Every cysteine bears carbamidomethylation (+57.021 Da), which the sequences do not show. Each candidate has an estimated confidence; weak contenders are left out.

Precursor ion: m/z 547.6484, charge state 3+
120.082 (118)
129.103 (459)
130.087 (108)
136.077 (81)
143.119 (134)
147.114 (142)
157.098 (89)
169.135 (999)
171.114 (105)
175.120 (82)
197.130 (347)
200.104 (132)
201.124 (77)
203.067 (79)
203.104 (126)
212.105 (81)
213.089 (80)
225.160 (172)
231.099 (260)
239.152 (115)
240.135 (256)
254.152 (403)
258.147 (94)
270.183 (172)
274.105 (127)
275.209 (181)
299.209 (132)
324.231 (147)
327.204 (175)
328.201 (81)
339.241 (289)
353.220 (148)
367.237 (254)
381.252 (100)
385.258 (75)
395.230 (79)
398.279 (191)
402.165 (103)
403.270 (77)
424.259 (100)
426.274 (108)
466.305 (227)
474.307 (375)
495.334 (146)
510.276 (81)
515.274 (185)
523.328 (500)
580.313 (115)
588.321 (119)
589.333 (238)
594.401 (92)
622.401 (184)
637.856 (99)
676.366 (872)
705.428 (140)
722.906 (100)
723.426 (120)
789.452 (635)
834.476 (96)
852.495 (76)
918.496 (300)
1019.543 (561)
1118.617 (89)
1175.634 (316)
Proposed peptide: PVGLVGVTELSDAQKK, probability 99%
Formula: C72H125N19O24; Calculated monoisotopic mass: 1639.9145 Da; Precursor error: +5.4 ppm; Protein match: SURP and G-patch domain-containing protein 1 (SUGP1, Q8IWZ8); Protein positions: 428-443; Protein's organism: Homo sapiens; Neutral mass: 1639.923 Da; Residues the ladder does not order: P1-V2
Annotated peaks:
120.082 (118) (n/a)
129.103 (459) (y1-H2O)
130.087 (108) (y1-NH3)
136.077 (81) (n/a)
143.119 (134) (GL-CO internal)
147.114 (142) (y1)
157.098 (89) (VG internal)
169.135 (999) (a2)
171.114 (105) (GL internal)
175.120 (82) (n/a)
197.130 (347) (b2)
200.104 (132) (AQ internal)
201.124 (77) (VT internal)
203.067 (79) (SD internal)
203.104 (126) (TE-CO internal)
212.105 (81) (n/a)
213.089 (80) (TE-H2O internal)
225.160 (172) (n/a)
231.099 (260) (TE internal)
239.152 (115) (n/a)
240.135 (256) (GVT-H2O internal)
254.152 (403) (b3)
258.147 (94) (GVT internal)
270.183 (172) (VGL internal)
274.105 (127) (SDA internal)
275.209 (181) (y2)
299.209 (132) (n/a)
324.231 (147) (n/a)
327.204 (175) (GLVG internal)
328.201 (81) (AQK internal)
339.241 (289) (a4)
353.220 (148) (n/a)
367.237 (254) (b4)
381.252 (100) (n/a)
385.258 (75) (y3-H2O)
395.230 (79) (y7++)
398.279 (191) (n/a)
402.165 (103) (SDAQ internal)
403.270 (77) (y3)
424.259 (100) (n/a)
426.274 (108) (n/a)
466.305 (227) (b5)
474.307 (375) (y4)
495.334 (146) (a6)
510.276 (81) (y9++)
515.274 (185) (n/a)
523.328 (500) (b6)
580.313 (115) (n/a)
588.321 (119) (y11++)
589.333 (238) (y5)
594.401 (92) (a7)
622.401 (184) (b7)
637.856 (99) (y12++)
676.366 (872) (y6)
705.428 (140) (b8-H2O)
722.906 (100) (y14++)
723.426 (120) (n/a)
789.452 (635) (y7)
834.476 (96) (b9-H2O)
852.495 (76) (b9)
918.496 (300) (y8)
1019.543 (561) (y9)
1118.617 (89) (y10)
1175.634 (316) (y11)

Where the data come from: Organism of origin: Homo sapiens. The digesting enzyme was trypsin. Fragmentation method: HCD.